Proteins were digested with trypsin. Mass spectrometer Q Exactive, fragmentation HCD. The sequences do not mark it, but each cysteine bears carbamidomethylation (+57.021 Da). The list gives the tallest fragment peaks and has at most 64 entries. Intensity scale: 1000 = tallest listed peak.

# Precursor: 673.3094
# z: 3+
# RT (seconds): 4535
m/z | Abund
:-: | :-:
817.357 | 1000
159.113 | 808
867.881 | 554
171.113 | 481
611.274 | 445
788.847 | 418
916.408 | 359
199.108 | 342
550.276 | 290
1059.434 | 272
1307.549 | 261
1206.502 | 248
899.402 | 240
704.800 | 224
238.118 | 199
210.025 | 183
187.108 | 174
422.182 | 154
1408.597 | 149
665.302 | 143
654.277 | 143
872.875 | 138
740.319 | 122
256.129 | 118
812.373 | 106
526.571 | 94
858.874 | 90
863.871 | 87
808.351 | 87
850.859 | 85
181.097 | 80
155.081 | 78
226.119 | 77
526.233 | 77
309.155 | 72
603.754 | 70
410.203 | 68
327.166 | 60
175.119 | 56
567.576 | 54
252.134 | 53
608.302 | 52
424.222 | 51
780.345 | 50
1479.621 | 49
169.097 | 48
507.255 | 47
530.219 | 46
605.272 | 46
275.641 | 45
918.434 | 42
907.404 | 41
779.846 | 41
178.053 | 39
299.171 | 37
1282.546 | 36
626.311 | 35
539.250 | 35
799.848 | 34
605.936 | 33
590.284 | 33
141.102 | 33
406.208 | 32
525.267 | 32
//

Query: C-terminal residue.
It is arginine (R).

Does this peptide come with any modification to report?
The answer is no.

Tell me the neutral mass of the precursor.
Using (m/z − 1.00728) × 3, the mass is 2016.906 Da.

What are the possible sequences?
SVPTGPATTFCSFDKSCR - 0.99

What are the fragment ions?
y1 = 175.119, y3 = 422.182, y4 = 550.276, y4(2+) = 275.641, y5 = 665.302, y6 = 812.373, y7 = 899.402, y8 = 1059.434, y8(2+) = 530.219, y9 = 1206.502, y9(2+) = 603.754, y10 = 1307.549, y10(2+) = 654.277, y11 = 1408.597, y11(2+) = 704.800, y12 = 1479.621, y12(2+) = 740.319, y13(2+) = 788.847, y14(2+) = 817.357, y15(2+) = 867.881, y16(2+) = 916.408, y16(3+) = 611.274, b2 = 187.108, y13-H2O(2+) = 779.846, y14-H2O(2+) = 808.351, y15-H2O(2+) = 858.874, y16-H2O(2+) = 907.404, b2-H2O = 169.097, b5-H2O = 424.222, a2 = 159.113, int(GP) = 155.081, int(PT-CO) = 171.113, int(PT-H2O) = 181.097, int(PT) = 199.108, int(GPA) = 226.119, int(PTG-H2O) = 238.118, int(PTG) = 256.129, int(TGPA) = 327.166, int(PTGPAT) = 525.267, y13-H2O(2+) isotope = 780.345